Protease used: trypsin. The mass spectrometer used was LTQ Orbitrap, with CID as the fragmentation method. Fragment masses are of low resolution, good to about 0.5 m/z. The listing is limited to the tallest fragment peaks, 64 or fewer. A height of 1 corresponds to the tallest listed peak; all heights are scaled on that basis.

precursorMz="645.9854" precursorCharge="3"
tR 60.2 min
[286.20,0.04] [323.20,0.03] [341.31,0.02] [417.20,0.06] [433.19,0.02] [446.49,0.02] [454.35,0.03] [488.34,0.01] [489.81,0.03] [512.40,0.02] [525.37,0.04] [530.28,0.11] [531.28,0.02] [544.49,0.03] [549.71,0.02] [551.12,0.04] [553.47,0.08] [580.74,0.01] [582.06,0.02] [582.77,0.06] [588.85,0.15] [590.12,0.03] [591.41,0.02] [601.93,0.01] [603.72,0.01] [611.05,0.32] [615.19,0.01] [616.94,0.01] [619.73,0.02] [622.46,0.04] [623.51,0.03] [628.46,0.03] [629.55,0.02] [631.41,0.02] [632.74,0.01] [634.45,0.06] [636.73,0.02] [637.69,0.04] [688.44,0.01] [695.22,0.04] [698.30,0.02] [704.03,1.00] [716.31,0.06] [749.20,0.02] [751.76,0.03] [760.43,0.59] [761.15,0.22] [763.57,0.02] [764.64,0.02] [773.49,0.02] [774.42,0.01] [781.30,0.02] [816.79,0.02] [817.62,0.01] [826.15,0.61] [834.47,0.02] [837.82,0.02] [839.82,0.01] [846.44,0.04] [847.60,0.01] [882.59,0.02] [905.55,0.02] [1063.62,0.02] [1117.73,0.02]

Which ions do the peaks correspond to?
  489.81 y8++
  525.37 y9++ +A
  611.05 y11++ +GN
  704.03 y13++ +DA
  760.43 y14++ +I
  826.15 y15++ +M
  882.59 y16++ +I
  588.85 y16+++
  286.20 b3 +GDI
  417.20 b4 +M
  530.28 b5 +I
  716.31 b7 +DA
  698.30 b7-H2O
  531.28 b5 isotope

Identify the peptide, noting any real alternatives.
* GDIMIDAGNANFRDTVAR [almost certain]

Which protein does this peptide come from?
6-phosphogluconate dehydrogenase, decarboxylating (gndA, A0A8G2MVN6, Rhizobium leguminosarum), residues 96 to 113.